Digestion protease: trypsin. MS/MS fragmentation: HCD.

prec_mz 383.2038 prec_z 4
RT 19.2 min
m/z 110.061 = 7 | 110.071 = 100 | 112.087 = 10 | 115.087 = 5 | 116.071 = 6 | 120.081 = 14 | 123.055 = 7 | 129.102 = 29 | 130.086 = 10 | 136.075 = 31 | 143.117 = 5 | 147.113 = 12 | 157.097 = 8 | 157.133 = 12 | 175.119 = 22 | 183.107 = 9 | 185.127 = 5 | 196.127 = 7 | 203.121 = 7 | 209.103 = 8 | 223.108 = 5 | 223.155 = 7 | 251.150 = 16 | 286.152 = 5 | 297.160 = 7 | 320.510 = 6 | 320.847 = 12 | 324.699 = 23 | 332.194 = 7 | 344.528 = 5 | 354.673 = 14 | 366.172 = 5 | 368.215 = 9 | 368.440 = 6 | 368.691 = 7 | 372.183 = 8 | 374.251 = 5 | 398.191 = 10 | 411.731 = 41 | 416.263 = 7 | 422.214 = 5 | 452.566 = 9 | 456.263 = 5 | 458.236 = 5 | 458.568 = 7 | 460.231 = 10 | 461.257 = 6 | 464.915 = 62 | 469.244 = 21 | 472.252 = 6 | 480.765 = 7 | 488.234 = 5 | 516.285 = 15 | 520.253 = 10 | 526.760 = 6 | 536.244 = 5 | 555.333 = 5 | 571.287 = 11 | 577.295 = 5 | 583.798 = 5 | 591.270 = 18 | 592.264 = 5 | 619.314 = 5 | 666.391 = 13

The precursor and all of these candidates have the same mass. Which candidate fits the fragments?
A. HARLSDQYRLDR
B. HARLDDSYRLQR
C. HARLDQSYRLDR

Choose B, HARLDDSYRLQR. Compare the matched b and y ions: 6 for A, 14 for B and 8 for C.

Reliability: 99%
Ions assigned:
* 175.119 = y1
* 416.263 = y3
* 368.215 = y5++
* 411.731 = y6++
* 469.244 = y7++
* 526.760 = y8++
* 464.915 = y11+++
* 209.103 = b2
* 183.107 = b3++
* 297.160 = b5++
* 354.673 = b6++
* 398.191 = b7++
* 372.183 = b9+++
* 452.566 = b11+++
* 286.152 = y2-NH3
* 555.333 = y4-NH3
* 461.257 = b4-NH3
* 110.071 = imm. H
* 112.087 = imm. R-NH3
* 136.075 = imm. Y